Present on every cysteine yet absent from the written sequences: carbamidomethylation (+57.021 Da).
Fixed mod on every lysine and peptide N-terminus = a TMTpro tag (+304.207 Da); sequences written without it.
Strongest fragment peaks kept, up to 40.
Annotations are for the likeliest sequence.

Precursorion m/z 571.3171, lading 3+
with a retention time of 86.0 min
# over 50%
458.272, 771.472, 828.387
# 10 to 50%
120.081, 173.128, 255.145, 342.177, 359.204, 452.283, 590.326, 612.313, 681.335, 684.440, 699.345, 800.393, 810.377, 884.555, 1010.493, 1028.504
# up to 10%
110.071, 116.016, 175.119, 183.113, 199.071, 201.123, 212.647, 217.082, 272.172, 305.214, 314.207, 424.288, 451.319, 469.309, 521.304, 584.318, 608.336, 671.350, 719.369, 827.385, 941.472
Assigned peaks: y1 (175.119), y2 (272.172), y3 (359.204), y4 (458.272), y6 (684.440), y7 (771.472), y8 (884.555), b1 (452.283), b2 (612.313), b3 (699.345), b4 (828.387), b5 (941.472), b6 (1028.504), y2-NH3 (255.145), y3-NH3 (342.177), b3-H2O (681.335), b4-H2O (810.377), b6-H2O (1010.493), a1 (424.288), a2 (584.318), a3 (671.350), a4 (800.393), internal IS-CO (173.128), internal IS-H2O (183.113), internal SE-H2O (199.071), internal IS (201.123), internal SE (217.082), internal ISL (314.207), imm. F (120.081), tag ion (305.214)
ID: FCSEISLIVSPR
Posterior probability: 0.99
PTMs: only the fixed ones; Precursor mass error: -0.3 ppm; Share of listed intensity explained: 90%; Protein's organism: Rattus norvegicus; Precursor neutral mass: 1710.929 Da; Order not fixed by the main ion series: none

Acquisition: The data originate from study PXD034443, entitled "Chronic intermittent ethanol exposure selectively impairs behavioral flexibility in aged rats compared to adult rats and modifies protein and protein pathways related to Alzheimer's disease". The material is from Rattus norvegicus. The sample: material: hippocampus; time: aged (70 weeks old at start); tmt mix: ethanol gavage and water gavage rats; fraction: 11. Proteins were proteolysed with trypsin. Spectra from Q Exactive HF.